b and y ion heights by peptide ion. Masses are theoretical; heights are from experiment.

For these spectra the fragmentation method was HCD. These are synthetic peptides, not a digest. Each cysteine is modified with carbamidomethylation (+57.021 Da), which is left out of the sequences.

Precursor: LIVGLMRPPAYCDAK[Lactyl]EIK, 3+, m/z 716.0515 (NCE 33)
<peaks>
147.113 <0.300> y1+
227.175 <1.000> b2+
260.197 <0.371> y2+
326.244 <0.025> b3+
383.265 <0.070> b4+
389.239 <0.111> y3+
589.356 <0.111> y4+
660.393 <0.231> y5+
775.420 <0.117> y6+
783.491 <0.041> b7+
910.955 <0.152> y15++
</peaks>

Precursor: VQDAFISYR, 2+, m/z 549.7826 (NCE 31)
<peaks>
175.119 <0.331> y1+
228.134 <0.354> b2+
338.182 <0.059> y2+
343.161 <0.167> b3+
343.187 <0.015> y5++
425.214 <0.271> y3+
500.248 <0.020> y8++
538.298 <0.236> y4+
561.267 <0.020> b5+
685.367 <0.271> y5+
756.404 <0.319> y6+
871.431 <1.000> y7+
999.489 <0.104> y8+
</peaks>

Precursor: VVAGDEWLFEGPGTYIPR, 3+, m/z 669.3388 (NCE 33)
<peaks>
175.119 <0.177> y1+
199.144 <0.293> b2+
270.181 <0.042> b3+
272.172 <0.523> y2+
325.187 <0.038> y5++
385.256 <0.191> y3+
402.224 <0.388> y7++
430.735 <0.049> y8++
442.230 <0.048> b5+
548.319 <0.391> y4+
571.272 <0.095> b6+
649.367 <0.271> y5+
706.388 <0.562> y6+
757.352 <0.232> b7+
803.441 <0.833> y7+
860.462 <1.000> y8+
870.436 <0.175> b8+
989.505 <0.569> y9+
1017.504 <0.031> b9+
1136.573 <0.487> y10+
1249.658 <0.134> y11+
</peaks>